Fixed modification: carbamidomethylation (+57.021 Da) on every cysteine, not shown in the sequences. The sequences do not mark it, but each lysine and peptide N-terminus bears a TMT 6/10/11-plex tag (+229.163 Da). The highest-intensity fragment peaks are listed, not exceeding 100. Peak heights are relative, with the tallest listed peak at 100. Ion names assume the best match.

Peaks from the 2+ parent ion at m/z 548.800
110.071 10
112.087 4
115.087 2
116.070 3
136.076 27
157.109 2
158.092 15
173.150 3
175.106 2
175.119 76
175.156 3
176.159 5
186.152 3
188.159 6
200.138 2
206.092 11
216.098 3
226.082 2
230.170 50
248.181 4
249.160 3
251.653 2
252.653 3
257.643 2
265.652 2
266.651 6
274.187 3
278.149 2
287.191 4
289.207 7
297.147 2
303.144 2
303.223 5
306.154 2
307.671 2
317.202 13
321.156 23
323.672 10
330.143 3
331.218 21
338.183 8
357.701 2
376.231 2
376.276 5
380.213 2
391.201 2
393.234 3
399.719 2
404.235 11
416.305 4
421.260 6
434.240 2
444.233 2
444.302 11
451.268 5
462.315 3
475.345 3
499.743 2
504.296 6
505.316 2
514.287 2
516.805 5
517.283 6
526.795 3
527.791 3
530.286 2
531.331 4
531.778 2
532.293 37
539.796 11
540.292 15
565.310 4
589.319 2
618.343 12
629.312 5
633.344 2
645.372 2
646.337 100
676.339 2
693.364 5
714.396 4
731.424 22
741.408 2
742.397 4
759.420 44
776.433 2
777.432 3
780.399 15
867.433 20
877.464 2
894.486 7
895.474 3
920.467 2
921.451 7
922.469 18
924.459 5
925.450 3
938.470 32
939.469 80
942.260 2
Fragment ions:
* 112.09 = imm. R-17
* 136.08 = imm. Y
* 157.11 = y1-18
* 158.09 = y1-17
* 175.12 = y1
* 216.10 = int. SQ
* 230.17 = whole tag
* 289.21 = a1
* 317.20 = b1
* 321.16 = y2-17
* 330.14 = int. SQN
* 338.18 = y2
* 404.24 = b2
* 434.24 = y3-17
* 451.27 = y3
* 504.30 = a3
* 514.29 = b3-18
* 532.29 = b3
* 539.80 = prec-18(2+)
* 540.29 = prec-17(2+)
* 565.31 = y4
* 618.34 = a4
* 629.31 = b4-17
* 646.34 = b4
* 676.34 = y5-17
* 693.36 = y5
* 731.42 = a5
* 741.41 = b5-18
* 742.40 = b5-17
* 759.42 = b5
* 780.40 = y6
Matches:
- SSQNLYR 99%
PTMs: only the fixed ones; Formula: C44[13C]4H78N13[15N]O15; Theoretical neutral mass: 1095.5876 Da; Backbone bonds with an ion: 6 of 6; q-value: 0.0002; Taxon: Mus musculus

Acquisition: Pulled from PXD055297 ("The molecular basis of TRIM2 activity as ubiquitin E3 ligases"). Organisms in this study: Homo sapiens and Mus musculus. Sample conditions: method: TMT isobaric labelling, high pH reversed-phase fractionation, nanoLC-MS/MS DDA; fraction: fraction 7. Proteolysis: trypsin. MS/MS fragmentation: HCD.